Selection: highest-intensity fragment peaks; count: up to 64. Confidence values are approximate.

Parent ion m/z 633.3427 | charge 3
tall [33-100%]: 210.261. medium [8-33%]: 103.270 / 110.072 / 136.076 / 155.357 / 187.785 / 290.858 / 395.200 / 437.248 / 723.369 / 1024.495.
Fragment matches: 723.37 (y6+); 1024.50 (y9+); 437.25 (b4+); 110.07 (immonium H); 136.08 (immonium Y)
First choice: HSLVPNLLDSVSYNLAR
Probability correct: 60%
Neutral mass: 1897.006 Da

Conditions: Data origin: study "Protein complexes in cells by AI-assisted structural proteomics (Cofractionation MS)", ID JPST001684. The sample is from Bacillus subtilis subsp. subtilis str. 168. Experimental condition: strain: 168. Protease used: trypsin. The data come from Q Exactive.